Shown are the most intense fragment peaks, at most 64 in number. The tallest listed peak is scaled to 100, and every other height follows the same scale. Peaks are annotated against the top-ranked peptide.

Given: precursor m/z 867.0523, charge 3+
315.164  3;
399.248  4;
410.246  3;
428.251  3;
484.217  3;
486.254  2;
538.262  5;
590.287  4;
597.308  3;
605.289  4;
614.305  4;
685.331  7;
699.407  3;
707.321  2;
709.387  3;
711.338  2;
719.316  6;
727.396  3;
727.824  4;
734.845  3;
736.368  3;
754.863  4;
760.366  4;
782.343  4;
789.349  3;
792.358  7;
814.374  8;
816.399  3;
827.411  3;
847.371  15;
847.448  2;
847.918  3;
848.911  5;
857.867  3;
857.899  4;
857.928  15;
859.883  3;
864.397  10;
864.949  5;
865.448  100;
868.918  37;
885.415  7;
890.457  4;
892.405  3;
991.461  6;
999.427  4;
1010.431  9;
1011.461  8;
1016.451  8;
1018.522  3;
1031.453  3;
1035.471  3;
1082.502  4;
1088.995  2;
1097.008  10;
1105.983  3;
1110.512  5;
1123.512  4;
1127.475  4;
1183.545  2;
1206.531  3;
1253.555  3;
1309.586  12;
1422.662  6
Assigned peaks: 538.262 = y4; 685.331 = y5 +F; 814.374 = y6 +E; 885.415 = y7 +A; 1016.451 = y8 +M; 1097.008 = y18++; 792.358 = b14++; 857.867 = b15++ +M; 1031.453 = b18++ +AEF; 999.427 = y8-NH3; 1127.475 = y9-NH3; 1035.471 = b10-H2O; 719.316 = b13-H2O++
Top candidate: GMSMPIAHVEESWQMAEFYNNK, probable, 90%
Modifications: none
Calculated monoisotopic mass: 2598.1342 Da
Mass error: +0.4 ppm
Cleavages seen: 6 of 21
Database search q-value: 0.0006
Measured neutral mass: 2598.135 Da
Order not shown by the fragments: G1-M4, P5-Q14, Y19-K22

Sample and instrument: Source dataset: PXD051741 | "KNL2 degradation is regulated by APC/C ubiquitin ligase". Taxonomy: Arabidopsis thaliana. Recorded for this sample: extract: IgG bead affinity purification, in-gel tryptic digest. The proteins were cleaved with trypsin. Data acquired on maXis.